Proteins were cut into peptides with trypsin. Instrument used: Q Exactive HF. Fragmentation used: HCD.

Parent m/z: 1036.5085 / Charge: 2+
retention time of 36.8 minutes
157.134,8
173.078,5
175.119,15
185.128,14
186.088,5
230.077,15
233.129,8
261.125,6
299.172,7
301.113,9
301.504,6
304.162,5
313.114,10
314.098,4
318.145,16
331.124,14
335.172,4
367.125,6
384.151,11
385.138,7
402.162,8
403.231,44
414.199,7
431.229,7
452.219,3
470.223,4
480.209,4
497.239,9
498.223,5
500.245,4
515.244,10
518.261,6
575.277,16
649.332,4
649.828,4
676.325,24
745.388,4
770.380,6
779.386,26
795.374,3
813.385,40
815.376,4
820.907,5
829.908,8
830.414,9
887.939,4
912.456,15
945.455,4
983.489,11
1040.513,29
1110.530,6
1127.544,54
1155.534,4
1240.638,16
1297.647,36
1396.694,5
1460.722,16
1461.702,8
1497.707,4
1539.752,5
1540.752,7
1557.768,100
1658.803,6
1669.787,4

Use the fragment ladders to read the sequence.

For the precursor at m/z 1036.5085 in charge state 2+, the neutral mass is 2071.002 Da.

y series, reading in from the C-terminus, initial value water plus a proton (19.018):
y1 175.119: +156.101 = R
y2 304.162: +129.043 = E
y3 403.231: +99.069 = V
y4 518.261: +115.030 = D
y5 575.277: +57.016 = G
y6 676.325: +101.048 = T
y7 813.385: +137.060 = H
y8 912.456: +99.071 = V
y9 983.489: +71.033 = A
y10 1040.513: +57.024 = G
y11 1127.544: +87.031 = S
y12 1240.638: +113.094 = L/I
y13 1297.647: +57.009 = G
y14 1460.722: +163.075 = Y
y15 1557.768: +97.046 = P
y16 1658.803: +101.035 = T
Last y ion to whole peptide (MH+): 413.21 = a gap that this step does not resolve

From the N-terminus, the b series, with one proton (1.007) as its origin:
b2 185.128: +184.121 = a gap that fits A + L/I (order open)
b3 299.172: +114.044 = N
b4 414.199: +115.027 = D
b5 515.244: +101.045 = T
b(n) 945.455: +430.211 = a gap that this step does not resolve
b(n) 1669.787: +724.332 = a gap that this step does not resolve
What remains between the final b ion and the whole peptide (MH+, less water)? 384.21 = a gap that this step does not resolve

So far the sequence reads [184.121]NDTPYGLSGAVHTGDVER, with masses in place of the unread parts. I and L are not distinguished.

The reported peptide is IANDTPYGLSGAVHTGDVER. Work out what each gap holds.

184.121 = IA (calculated 184.121)
Calculated mass 2070.997 Da; observed 2071.002 Da.

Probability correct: 0.99
Peak assignments:
mz,ion
175.119,y1
304.162,y2
403.231,y3
518.261,y4
575.277,y5
676.325,y6
813.385,y7
912.456,y8
983.489,y9
1040.513,y10
1127.544,y11
1240.638,y12
1297.647,y13
649.332,y13++
1460.722,y14
1557.768,y15
779.386,y15++
1658.803,y16
829.908,y16++
185.128,b2
299.172,b3
414.199,b4
515.244,b5
945.455,b9
1396.694,b14
1669.787,b17
500.245,y4-H2O
795.374,y7-H2O
1110.530,y11-NH3
1539.752,y15-H2O
1540.752,y15-NH3
770.380,y15-H2O++
820.907,y16-H2O++
497.239,b5-H2O
498.223,b5-NH3
157.134,a2
186.088,internal AN
230.077,internal ND
233.129,internal PY-CO
261.125,internal PY
301.113,internal AND
313.114,internal NDT-H2O
318.145,internal PYG
331.124,internal NDT
402.162,internal ANDT
431.229,internal PYGL
649.828,y13++ isotope
830.414,y16++ isotope